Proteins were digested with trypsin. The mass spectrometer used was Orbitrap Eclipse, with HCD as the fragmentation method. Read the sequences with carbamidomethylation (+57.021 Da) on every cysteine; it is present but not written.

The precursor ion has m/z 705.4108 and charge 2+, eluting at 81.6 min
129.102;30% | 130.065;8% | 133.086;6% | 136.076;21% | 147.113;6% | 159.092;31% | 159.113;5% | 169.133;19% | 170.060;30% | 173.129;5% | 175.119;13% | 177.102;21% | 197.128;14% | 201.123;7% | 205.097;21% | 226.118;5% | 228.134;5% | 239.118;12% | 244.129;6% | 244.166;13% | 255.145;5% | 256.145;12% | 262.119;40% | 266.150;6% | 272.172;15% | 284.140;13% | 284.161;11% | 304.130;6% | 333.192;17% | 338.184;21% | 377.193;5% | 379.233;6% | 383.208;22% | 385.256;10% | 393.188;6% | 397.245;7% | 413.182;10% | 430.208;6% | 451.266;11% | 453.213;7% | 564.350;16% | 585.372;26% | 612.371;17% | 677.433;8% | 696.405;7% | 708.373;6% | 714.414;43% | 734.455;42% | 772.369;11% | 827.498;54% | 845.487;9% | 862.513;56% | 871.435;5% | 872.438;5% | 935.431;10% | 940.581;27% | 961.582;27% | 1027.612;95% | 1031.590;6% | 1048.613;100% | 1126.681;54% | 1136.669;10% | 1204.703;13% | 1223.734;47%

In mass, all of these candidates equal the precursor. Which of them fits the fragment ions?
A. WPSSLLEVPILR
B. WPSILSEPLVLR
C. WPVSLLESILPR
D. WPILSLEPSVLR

C, i.e. WPVSLLESILPR.

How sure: 0.99
Peak labels: {"159.092": "imm. W", "169.133": "int PV-CO", "173.129": "int SL-CO", "175.119": "y1", "197.128": "int PV", "201.123": "int SL", "255.145": "y2-NH3", "256.145": "a2", "266.150": "int PVS-H2O", "272.172": "y2", "284.140": "b2", "284.161": "int PVS", "383.208": "b3", "385.256": "y3", "397.245": "int PVSL", "585.372": "y5", "612.371": "y11++", "696.405": "b6", "714.414": "y6", "827.498": "y7", "940.581": "y8", "1027.612": "y9", "1126.681": "y10", "1223.734": "y11"}
Probable second peptide in the scan: GFGVSVQGIIIYR (2+), giving b2 205.097, b3 262.119, y2 338.184, y3 451.266, y4 564.350, y5 677.433, y6 734.455, y7 862.513, y8 961.582, y9 1048.613, y11 1204.703